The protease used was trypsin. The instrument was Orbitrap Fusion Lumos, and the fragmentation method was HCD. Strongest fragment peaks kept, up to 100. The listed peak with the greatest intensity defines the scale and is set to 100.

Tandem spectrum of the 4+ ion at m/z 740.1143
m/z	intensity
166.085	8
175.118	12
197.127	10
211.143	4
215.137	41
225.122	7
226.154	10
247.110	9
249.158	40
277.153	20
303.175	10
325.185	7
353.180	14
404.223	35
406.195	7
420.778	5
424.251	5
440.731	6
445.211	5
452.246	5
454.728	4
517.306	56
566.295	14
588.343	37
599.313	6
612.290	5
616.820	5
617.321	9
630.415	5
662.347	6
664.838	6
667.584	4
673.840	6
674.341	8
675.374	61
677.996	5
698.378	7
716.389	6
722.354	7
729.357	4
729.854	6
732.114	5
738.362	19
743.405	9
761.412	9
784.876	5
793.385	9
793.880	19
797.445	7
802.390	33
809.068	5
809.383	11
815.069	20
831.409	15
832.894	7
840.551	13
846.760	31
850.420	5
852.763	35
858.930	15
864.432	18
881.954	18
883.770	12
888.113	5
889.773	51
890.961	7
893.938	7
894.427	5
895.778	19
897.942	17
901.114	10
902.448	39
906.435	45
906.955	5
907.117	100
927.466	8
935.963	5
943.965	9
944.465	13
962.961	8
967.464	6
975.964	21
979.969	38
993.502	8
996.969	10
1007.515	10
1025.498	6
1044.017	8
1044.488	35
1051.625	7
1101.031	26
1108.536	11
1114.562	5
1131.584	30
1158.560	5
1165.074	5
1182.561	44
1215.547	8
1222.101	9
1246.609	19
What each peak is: 175.118 = y1, 247.110 = b2, 424.251 = int(TPKP), 445.211 = y8-NH3++, 454.728 = b8++, 566.295 = y10++, 612.290 = b11-H2O++, 616.820 = y11++, 664.838 = y12-H2O++, 673.840 = y12++, 674.341 = y12++ 13C, 722.354 = b6, 729.357 = y13-H2O++, 729.854 = y13-NH3++, 738.362 = y13++, 793.385 = y14-H2O++, 793.880 = y14-NH3++, 802.390 = y14++, 809.383 = b7, 850.420 = b23+++, 858.930 = y15++, 893.938 = y16-NH3++, 902.448 = y16++, 906.435 = y8, 943.965 = y17-CH4SO++, 944.465 = y17-CH4SO++ 13C, 975.964 = y17++, 993.502 = y18-CH4SO++, 1007.515 = b9, 1025.498 = y18++, 1114.562 = y10-NH3, 1131.584 = y10
Hits:
1. VM[Oxidation]KEFASVVM[Oxidation]SLQENTPKPQNASAYR, probability 99%
Modifications: oxidation on M2 and oxidation on M10 | Mass error: -4.8 ppm | Matched intensity: 27% | Cleavages seen: 15 of 25 | Precursor neutral mass: 2956.428 Da | Residues the ladder does not order: V1-M2, K3-A6, P17-K18, P19-S23, A24-Y25